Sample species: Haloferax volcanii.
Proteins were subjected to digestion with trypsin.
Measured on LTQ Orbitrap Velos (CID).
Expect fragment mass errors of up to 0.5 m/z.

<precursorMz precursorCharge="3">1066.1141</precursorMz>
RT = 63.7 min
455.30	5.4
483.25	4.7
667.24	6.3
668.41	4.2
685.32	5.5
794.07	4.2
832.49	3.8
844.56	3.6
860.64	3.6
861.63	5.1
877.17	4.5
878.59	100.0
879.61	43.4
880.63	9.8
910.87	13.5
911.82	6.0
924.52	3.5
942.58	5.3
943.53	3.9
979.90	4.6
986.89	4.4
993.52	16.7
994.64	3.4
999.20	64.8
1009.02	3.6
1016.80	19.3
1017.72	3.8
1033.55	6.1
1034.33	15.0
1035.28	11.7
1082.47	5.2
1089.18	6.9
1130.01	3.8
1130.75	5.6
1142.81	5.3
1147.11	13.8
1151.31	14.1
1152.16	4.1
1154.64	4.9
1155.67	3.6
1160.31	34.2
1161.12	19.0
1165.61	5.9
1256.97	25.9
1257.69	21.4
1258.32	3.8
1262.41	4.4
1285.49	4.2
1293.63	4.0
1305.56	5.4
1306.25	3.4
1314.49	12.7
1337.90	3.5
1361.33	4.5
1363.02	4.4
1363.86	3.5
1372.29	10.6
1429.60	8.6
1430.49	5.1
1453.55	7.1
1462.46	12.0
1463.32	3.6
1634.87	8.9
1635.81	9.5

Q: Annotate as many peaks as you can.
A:
878.59: y8
993.52: y9
1130.75: y10
910.87: y15^2
1016.80: y17^2
1256.97: y21^2
1314.49: y22^2
1429.60: y24^2
999.20: y25^3
455.30: b4
685.32: b6
1034.33: b9
1262.41: b11
1160.31: b19^2
1293.63: b22^2
1462.46: b25^2
667.24: b6-18
1151.31: b19-18^2 or b19-17^2
879.61: y8 iso1
994.64: y9 iso1
1035.28: b9 iso1

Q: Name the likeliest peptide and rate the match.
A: SDHDDDGYEMPDREEFQHDPLGHAEVR
Probability: 99%

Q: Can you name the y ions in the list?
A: y8, y9, y10, y15, y17, y21, y22, y24 and y25.

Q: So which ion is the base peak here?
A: The signal at m/z 878.59 corresponds to y8, namely the last 8 residues (PLGHAEVR), charge 1+.

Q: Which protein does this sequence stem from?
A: Deoxyhypusine synthase (JK351_15705, A0A8T5CR17), residues 2 to 28; number of other genes with the same peptide: 1.